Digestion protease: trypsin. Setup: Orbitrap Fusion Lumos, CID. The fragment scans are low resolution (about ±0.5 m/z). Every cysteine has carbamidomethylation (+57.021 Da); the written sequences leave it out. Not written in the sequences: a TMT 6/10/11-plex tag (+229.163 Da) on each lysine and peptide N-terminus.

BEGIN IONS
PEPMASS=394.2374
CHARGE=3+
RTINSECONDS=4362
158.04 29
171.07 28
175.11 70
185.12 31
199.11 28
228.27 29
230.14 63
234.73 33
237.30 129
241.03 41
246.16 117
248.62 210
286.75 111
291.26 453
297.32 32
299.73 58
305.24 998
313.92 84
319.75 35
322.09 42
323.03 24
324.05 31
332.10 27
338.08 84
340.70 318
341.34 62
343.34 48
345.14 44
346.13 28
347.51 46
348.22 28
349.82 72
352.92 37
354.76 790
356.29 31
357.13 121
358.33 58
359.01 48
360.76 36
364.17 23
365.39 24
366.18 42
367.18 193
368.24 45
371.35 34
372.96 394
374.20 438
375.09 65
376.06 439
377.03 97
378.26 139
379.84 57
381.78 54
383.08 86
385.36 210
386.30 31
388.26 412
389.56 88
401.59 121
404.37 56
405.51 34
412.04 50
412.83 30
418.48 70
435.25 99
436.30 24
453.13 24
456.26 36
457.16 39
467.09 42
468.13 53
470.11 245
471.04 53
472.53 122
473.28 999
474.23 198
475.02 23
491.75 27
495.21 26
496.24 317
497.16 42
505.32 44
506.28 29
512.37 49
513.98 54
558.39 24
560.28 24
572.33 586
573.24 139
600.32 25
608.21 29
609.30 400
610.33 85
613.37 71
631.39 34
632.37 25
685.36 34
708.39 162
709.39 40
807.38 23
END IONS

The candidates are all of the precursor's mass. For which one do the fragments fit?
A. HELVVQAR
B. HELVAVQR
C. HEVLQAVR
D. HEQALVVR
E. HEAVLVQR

Final answer: A, HELVVQAR. Matched b and y ions: 19 for A, 14 for B, 12 for C, 9 for D and 6 for E.

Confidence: almost certain
Assignments:
175.11  y1
237.30  y4^2
246.16  y2
248.62  b2^2
286.75  y5^2
305.24  b3^2
354.76  b4^2
357.13  y3-NH3
367.18  b1
368.24  b1 13C
374.20  y3
375.09  y3 13C
388.26  prec-H2O^3
473.28  y4
474.23  y4 13C
496.24  b2
497.16  b2 13C
572.33  y5
573.24  y5 13C
609.30  b3
610.33  b3 13C
685.36  y6
708.39  b4
709.39  b4 13C
807.38  b5